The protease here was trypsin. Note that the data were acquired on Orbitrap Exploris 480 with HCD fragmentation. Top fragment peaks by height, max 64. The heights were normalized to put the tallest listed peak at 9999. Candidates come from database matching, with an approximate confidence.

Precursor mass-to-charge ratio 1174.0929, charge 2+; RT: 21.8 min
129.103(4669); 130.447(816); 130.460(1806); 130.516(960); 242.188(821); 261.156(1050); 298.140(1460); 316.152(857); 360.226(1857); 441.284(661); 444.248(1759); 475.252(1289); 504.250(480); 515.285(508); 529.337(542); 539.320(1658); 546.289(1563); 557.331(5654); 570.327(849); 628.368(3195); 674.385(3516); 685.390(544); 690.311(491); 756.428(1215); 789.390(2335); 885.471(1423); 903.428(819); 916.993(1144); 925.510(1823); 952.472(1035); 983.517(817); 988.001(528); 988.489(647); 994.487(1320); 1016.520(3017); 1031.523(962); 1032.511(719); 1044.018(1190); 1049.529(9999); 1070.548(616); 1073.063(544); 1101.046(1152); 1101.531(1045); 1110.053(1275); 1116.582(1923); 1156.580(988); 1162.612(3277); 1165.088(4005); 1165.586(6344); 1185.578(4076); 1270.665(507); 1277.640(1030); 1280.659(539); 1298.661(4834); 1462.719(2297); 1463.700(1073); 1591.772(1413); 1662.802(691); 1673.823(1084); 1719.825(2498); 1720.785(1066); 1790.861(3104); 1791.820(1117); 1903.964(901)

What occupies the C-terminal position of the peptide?
Lysine (K).

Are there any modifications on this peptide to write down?
No modifications to list.

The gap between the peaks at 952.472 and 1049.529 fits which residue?
With a residue mass of 97.053, proline (P) matches the gap of 97.057.

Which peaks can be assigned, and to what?
mz,ion
261.16,y2+ +NK
360.23,y3+ +V
475.25,y4+ +D
546.29,y5+ +A
674.39,y6+ +K
952.47,y8+ +YD
1049.53,y9+ +P
1162.61,y10+ +I
1277.64,y11+ +D
1462.72,y13+ +GQ
1591.77,y14+ +E
1662.80,y15+ +A
1719.83,y16+ +G
1790.86,y17+ +A
1016.52,y19++ +KI
1073.06,y20++ +I
1116.58,y21++ +S
316.15,b3+ +DSI
444.25,b4+ +K
557.33,b5+ +I
628.37,b6+ +A
685.39,b7+ +G
756.43,b8+ +A
885.47,b9+ +E
1070.55,b11+ +GQ
1185.58,b12+ +D
1298.66,b13+ +I
994.49,b19++
1044.02,b20++ +V
1101.05,b21++ +N
129.10,y1-H2O+
1031.52,y9-H2O+
1032.51,y9-NH3+
298.14,b3-H2O+
539.32,b5-H2O+
1280.66,b13-H2O+
529.34,a5+
1270.67,a13+
1165.09,prec-H2O++
1165.59,prec-NH3++
242.19,internal-IK
504.25,internal-PYDK
690.31,internal-PYDKAD

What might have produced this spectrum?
{"DSIKIAGAEGQDIPYDKADVNK": "99%"}

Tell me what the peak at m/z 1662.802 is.
The identity of the m/z 1662.802 peak is y15+: the last 15 residues (AEGQDIPYDKADVNK), charge 1+.

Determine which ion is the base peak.
That peak, m/z 1049.529, is y9+: the last 9 residues (PYDKADVNK), charge 1+.

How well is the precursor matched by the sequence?
Theory gives m/z 1174.0924; the error is then +0.4 ppm.